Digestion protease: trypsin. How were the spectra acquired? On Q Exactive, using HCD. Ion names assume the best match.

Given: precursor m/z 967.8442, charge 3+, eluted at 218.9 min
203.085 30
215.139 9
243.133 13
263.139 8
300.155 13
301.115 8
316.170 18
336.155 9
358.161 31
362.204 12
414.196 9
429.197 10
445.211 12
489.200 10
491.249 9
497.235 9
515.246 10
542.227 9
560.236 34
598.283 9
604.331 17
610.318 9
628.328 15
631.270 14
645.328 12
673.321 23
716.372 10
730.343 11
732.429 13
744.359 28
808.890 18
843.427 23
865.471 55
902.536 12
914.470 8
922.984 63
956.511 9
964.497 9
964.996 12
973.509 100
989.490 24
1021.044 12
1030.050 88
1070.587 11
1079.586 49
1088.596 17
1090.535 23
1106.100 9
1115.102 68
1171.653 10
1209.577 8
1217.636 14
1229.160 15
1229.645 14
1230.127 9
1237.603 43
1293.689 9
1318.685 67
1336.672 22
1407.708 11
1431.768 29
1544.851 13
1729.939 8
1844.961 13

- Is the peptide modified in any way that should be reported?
  Yes, the following: deamidation on N11.

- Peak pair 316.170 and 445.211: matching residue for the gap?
  Between the peaks lies a gap of 129.041, matching glutamate (E), for which the residue mass is 129.043.

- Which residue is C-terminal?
  K, lysine.

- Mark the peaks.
  362.204 (y3) | 491.249 (y4) | 604.331 (y5) | 732.429 (y6) | 902.536 (y8) | 1088.596 (y10) | 1217.636 (y11) | 1318.685 (y12) | 1431.768 (y13) | 1544.851 (y14) | 1729.939 (y16) | 865.471 (y16^2) | 1844.961 (y17) | 922.984 (y17^2) | 973.509 (y18^2) | 1030.050 (y19^2) | 1079.586 (y20^2) | 1115.102 (y21^2) | 1171.653 (y22^2) | 1229.160 (y23^2) | 1293.689 (y24^2) | 203.085 (b2) | 316.170 (b3) | 445.211 (b4) | 560.236 (b5) | 673.321 (b6) | 744.359 (b7) | 843.427 (b8) | 956.511 (b9) | 1070.587 (y10-H2O) | 914.470 (y17-NH3^2) | 964.497 (y18-H2O^2) | 964.996 (y18-NH3^2) | 1021.044 (y19-H2O^2) | 1106.100 (y21-H2O^2) | 542.227 (b5-H2O) | 645.328 (a6) | 215.139 (internal LT) | 243.133 (internal LE) | 300.155 (internal DIA) | 301.115 (internal N[+0.9840]GQ) | 358.161 (internal LED) | 414.196 (internal N[+0.9840]GQL) | 429.197 (internal EDIA) | 489.200 (internal MLED)

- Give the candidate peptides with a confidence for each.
  AMLEDIAVLTN[+0.9840]GQLITEDAGLKLENTK, probability 99%